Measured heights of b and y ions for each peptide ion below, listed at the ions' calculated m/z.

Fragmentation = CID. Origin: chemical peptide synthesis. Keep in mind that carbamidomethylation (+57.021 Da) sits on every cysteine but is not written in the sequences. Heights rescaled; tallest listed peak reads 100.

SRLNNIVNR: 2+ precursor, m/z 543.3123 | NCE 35
175.119 : 29 y1, 236.137 : 1 b4(2+), 244.140 : 22 b2, 251.161 : 1 y4(2+), 289.162 : 21 y2,
293.159 : 3 b5(2+), 308.182 : 1 y5(2+), 349.701 : 4 b6(2+), 357.224 : 4 b3, 365.204 : 1 y6(2+),
388.230 : 67 y3, 399.235 : 2 b7(2+), 456.257 : 2 b8(2+), 471.267 : 9 b4, 499.796 : 10 y8(2+),
501.314 : 33 y4, 585.310 : 28 b5, 615.357 : 35 y5, 698.394 : 52 b6, 729.400 : 60 y6,
797.463 : 82 b7, 842.484 : 100 y7, 911.506 : 87 b8

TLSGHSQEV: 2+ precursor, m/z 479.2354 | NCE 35
215.139 : 33 b2, 247.129 : 4 y2, 292.145 : 1 b6(2+), 302.171 : 2 b3, 356.175 : 1 b7(2+),
359.193 : 1 b4, 372.170 : 3 y7(2+), 375.187 : 1 y3, 420.696 : 54 b8(2+), 428.712 : 3 y8(2+),
496.251 : 3 b5, 583.283 : 1 b6, 599.278 : 1 y5, 656.300 : 5 y6, 711.342 : 15 b7,
743.332 : 100 y7, 840.385 : 24 b8, 856.416 : 1 y8

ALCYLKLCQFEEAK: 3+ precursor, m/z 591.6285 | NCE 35
185.128 : 4 b2, 218.150 : 2 y2, 312.155 : 1 y5(2+), 345.159 : 9 b3, 347.193 : 1 y3,
375.204 : 1 b6(2+), 376.185 : 1 y6(2+), 431.746 : 1 b7(2+), 456.200 : 2 y7(2+), 476.235 : 1 y4,
508.222 : 2 b4, 511.762 : 1 b8(2+), 512.742 : 1 y8(2+), 575.791 : 1 b9(2+), 576.790 : 6 y9(2+),
621.307 : 3 b5, 623.304 : 3 y5, 633.332 : 17 y10(2+), 649.325 : 1 b10(2+), 713.846 : 1 b11(2+),
714.863 : 40 y11(2+), 749.401 : 1 b6, 751.362 : 2 y6, 778.368 : 3 b12(2+), 794.879 : 100 y12(2+),
813.886 : 1 b13(2+), 851.421 : 1 y13(2+), 862.486 : 1 b7, 911.393 : 1 y7, 1022.516 : 1 b8,
1024.477 : 1 y8, 1150.575 : 1 b9, 1152.572 : 1 y9, 1265.656 : 1 y10, 1297.643 : 1 b10,
1426.686 : 1 b11, 1428.719 : 1 y11

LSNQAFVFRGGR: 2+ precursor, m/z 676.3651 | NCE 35
201.123 : 4 b2, 232.140 : 5 y2, 289.162 : 72 y3, 315.166 : 12 b3, 346.204 : 2 y6(2+),
419.738 : 25 y7(2+), 443.225 : 24 b4, 445.263 : 19 y4, 455.256 : 25 y8(2+), 514.262 : 39 b5,
519.286 : 43 y9(2+), 532.288 : 55 b9(2+), 560.799 : 7 b10(2+), 576.307 : 97 y10(2+), 589.309 : 10 b11(2+),
592.331 : 43 y5, 619.823 : 100 y11(2+), 661.330 : 65 b6, 691.400 : 26 y6, 760.399 : 14 b7,
838.468 : 53 y7, 907.467 : 4 b8, 909.505 : 30 y8, 1037.564 : 8 y9, 1063.568 : 55 b9,
1120.590 : 7 b10, 1151.607 : 4 y10, 1177.611 : 61 b11, 1238.639 : 2 y11

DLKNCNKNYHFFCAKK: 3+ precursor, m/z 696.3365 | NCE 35
229.118 : 3 b2, 275.208 : 7 y2, 316.147 : 5 b5(2+), 327.176 : 4 y5(2+), 346.245 : 4 y3,
357.213 : 5 b3, 373.169 : 4 b6(2+), 437.216 : 3 b7(2+), 469.239 : 6 y7(2+), 471.256 : 4 b4,
494.237 : 4 b8(2+), 506.276 : 10 y4, 575.769 : 15 b9(2+), 607.792 : 17 y9(2+), 631.287 : 35 b5,
644.299 : 33 b10(2+), 653.344 : 93 y5, 671.840 : 25 y10(2+), 717.833 : 14 b11(2+), 728.861 : 9 y11(2+),
745.330 : 7 b6, 791.367 : 17 b12(2+), 800.412 : 36 y6, 808.877 : 16 y12(2+), 865.898 : 100 y13(2+),
871.382 : 21 b13(2+), 873.425 : 11 b7, 906.901 : 40 b14(2+), 929.946 : 17 y14(2+), 937.471 : 16 y7,
970.948 : 70 b15(2+), 986.488 : 5 y15(2+), 987.468 : 5 b8, 1100.535 : 7 y8, 1150.531 : 7 b9,
1214.578 : 4 y9, 1287.590 : 2 b10, 1434.658 : 1 b11, 1456.715 : 1 y11, 1581.727 : 1 b12

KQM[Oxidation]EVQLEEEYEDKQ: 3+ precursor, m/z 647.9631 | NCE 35
257.161 : 1 b2, 267.123 : 1 b4(2+), 275.171 : 1 y2, 316.657 : 1 b5(2+), 341.656 : 1 y5(2+),
380.687 : 1 b6(2+), 390.198 : 3 y3, 404.196 : 1 b3, 406.177 : 1 y6(2+), 437.229 : 3 b7(2+),
470.698 : 1 y7(2+), 501.750 : 7 b8(2+), 519.241 : 6 y4, 533.239 : 2 b4, 535.220 : 1 y8(2+),
566.271 : 5 b9(2+), 591.762 : 2 y9(2+), 630.792 : 12 b10(2+), 632.307 : 3 b5, 655.791 : 1 y10(2+),
682.304 : 8 y5, 705.325 : 1 y11(2+), 712.324 : 8 b11(2+), 760.366 : 5 b6, 769.846 : 1 y12(2+),
776.845 : 11 b12(2+), 811.347 : 4 y6, 834.359 : 10 b13(2+), 843.364 : 1 y13(2+), 873.450 : 3 b7,
898.406 : 100 b14(2+), 907.393 : 2 y14(2+), 940.389 : 4 y7, 1002.492 : 2 b8, 1069.432 : 1 y8,
1131.535 : 1 b9, 1182.516 : 1 y9, 1260.578 : 1 b10, 1423.641 : 1 b11, 1552.684 : 1 b12,
1667.710 : 1 b13

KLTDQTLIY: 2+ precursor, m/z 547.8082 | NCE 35
182.081 : 29 y1, 242.186 : 1 b2, 295.165 : 18 y2, 343.234 : 1 b3, 344.187 : 1 b6(2+),
400.729 : 9 b7(2+), 408.249 : 1 y3, 457.271 : 26 b8(2+), 458.261 : 9 b4, 509.297 : 2 y4,
586.320 : 3 b5, 637.356 : 1 y5, 687.367 : 3 b6, 752.383 : 1 y6, 800.451 : 50 b7,
853.430 : 1 y7, 913.535 : 100 b8, 966.514 : 1 y8

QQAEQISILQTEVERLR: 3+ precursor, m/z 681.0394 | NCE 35
222.656 : 3 y3(2+), 257.124 : 2 b2, 287.177 : 1 y4(2+), 288.203 : 1 y2, 328.162 : 1 b3,
336.711 : 3 y5(2+), 401.233 : 1 y6(2+), 444.304 : 1 y3, 451.756 : 5 y7(2+), 457.204 : 3 b4,
515.786 : 6 y8(2+), 572.328 : 20 y9(2+), 573.347 : 4 y4, 585.263 : 1 b5, 628.870 : 12 y10(2+),
672.386 : 92 y11(2+), 672.415 : 92 y5, 698.347 : 1 b6, 728.928 : 90 y12(2+), 785.379 : 4 b7,
792.957 : 100 y13(2+), 801.458 : 1 y6, 857.478 : 44 y14(2+), 877.458 : 1 b15(2+), 892.997 : 85 y15(2+),
898.463 : 1 b8, 902.505 : 1 y7, 934.000 : 1 b16(2+), 957.026 : 2 y16(2+), 1030.564 : 1 y8,
1139.605 : 1 b10, 1143.648 : 1 y9

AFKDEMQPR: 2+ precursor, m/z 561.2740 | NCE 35
175.119 : 1 y1, 219.113 : 2 b2, 266.139 : 1 y4(2+), 272.172 : 15 y2, 296.142 : 1 b5(2+),
347.208 : 3 b3, 361.663 : 1 b6(2+), 388.174 : 1 y6(2+), 400.230 : 9 y3, 425.692 : 1 b7(2+),
452.221 : 100 y7(2+), 462.235 : 14 b4, 474.218 : 1 b8(2+), 525.755 : 24 y8(2+), 531.271 : 22 y4,
591.277 : 7 b5, 660.313 : 29 y5, 722.318 : 5 b6, 775.340 : 95 y6, 850.376 : 10 b7,
903.435 : 22 y7, 947.429 : 1 b8, 1050.504 : 1 y8

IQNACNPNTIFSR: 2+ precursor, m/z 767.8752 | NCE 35
242.150 : 10 b2, 262.151 : 8 y2, 356.193 : 6 b3, 369.201 : 1 y6(2+), 409.219 : 67 y3,
417.727 : 1 y7(2+), 427.230 : 13 b4, 522.303 : 26 y4, 554.764 : 4 y9(2+), 587.261 : 12 b5,
590.282 : 1 y10(2+), 623.351 : 11 y5, 647.304 : 18 y11(2+), 701.304 : 26 b6, 711.333 : 12 y12(2+),
737.394 : 7 y6, 798.356 : 1 b7, 834.447 : 100 y7, 912.399 : 5 b8, 948.490 : 56 y8,
1013.447 : 9 b9, 1108.520 : 71 y9, 1126.531 : 34 b10, 1179.557 : 23 y10, 1273.599 : 12 b11,
1293.600 : 76 y11, 1360.631 : 4 b12, 1421.659 : 1 y12

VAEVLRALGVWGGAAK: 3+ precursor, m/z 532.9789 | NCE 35
171.113 : 4 b2, 202.119 : 1 y5(2+), 218.150 : 1 y2, 289.187 : 1 y3, 295.158 : 3 y6(2+),
300.155 : 3 b3, 334.708 : 1 b6(2+), 344.692 : 2 y7(2+), 346.208 : 1 y4, 370.227 : 3 b7(2+),
373.203 : 3 y8(2+), 399.224 : 3 b4, 403.230 : 8 y5, 426.769 : 12 b8(2+), 429.745 : 1 y9(2+),
455.279 : 6 b9(2+), 465.264 : 1 y10(2+), 504.814 : 11 b10(2+), 512.308 : 2 b5, 543.314 : 4 y11(2+),
589.309 : 20 y6, 597.853 : 7 b11(2+), 599.856 : 19 y12(2+), 626.364 : 2 b12(2+), 649.391 : 21 y13(2+),
654.875 : 1 b13(2+), 668.409 : 1 b6, 688.378 : 3 y7, 690.393 : 1 b14(2+), 713.912 : 100 y14(2+),
725.912 : 2 b15(2+), 739.446 : 6 b7, 745.399 : 22 y8, 749.430 : 21 y15(2+), 852.530 : 3 b8,
858.483 : 1 y9, 909.552 : 5 b9, 929.520 : 1 y10, 1008.620 : 3 b10, 1085.621 : 1 y11,
1194.699 : 1 b11, 1308.742 : 1 b13